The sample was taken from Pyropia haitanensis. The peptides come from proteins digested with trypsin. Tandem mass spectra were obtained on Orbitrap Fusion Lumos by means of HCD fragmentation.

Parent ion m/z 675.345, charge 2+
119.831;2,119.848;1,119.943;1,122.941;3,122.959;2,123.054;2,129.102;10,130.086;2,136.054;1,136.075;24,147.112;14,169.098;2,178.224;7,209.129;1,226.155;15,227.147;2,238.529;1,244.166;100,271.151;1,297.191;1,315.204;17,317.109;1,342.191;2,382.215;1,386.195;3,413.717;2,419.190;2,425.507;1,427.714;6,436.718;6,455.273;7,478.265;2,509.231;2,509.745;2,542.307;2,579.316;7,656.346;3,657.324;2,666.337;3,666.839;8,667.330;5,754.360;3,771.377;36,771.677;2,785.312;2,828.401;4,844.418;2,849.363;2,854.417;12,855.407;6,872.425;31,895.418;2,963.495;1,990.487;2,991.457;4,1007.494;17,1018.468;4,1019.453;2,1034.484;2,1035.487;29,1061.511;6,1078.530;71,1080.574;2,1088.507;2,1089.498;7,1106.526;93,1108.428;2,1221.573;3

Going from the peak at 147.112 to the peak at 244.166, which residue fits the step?
A gap of 97.054 fits proline (P), residue mass 97.053.

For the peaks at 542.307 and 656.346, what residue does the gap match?
It works out to 114.039, which fits asparagine (N) (residue mass 114.043).

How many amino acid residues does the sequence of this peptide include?
The peptide is 12 residues long.

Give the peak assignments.
129.10  y1-H2O
130.09  y1-NH3
136.08  imm(Y)
147.11  y1
169.10  int AP
226.16  y2-H2O
244.17  y2
271.15  b2
297.19  y3-H2O
315.20  y3
317.11  int SND
342.19  b3
386.20  b7 2+
427.71  b8-H2O 2+
436.72  b8 2+
455.27  b4
478.27  y4
542.31  b5
579.32  y5
656.35  b6
666.34  p-H2O 2+
666.84  p-NH3 2+
771.38  b7
854.42  b8-H2O
855.41  b8-NH3
872.43  b8
895.42  y8
990.49  y9-H2O
1007.49  a9
1018.47  b9-NH3
1035.49  b9
1078.53  a10
1088.51  b10-H2O
1089.50  b10-NH3
1106.53  b10

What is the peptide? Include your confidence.
RNAISNDTYAPK, confident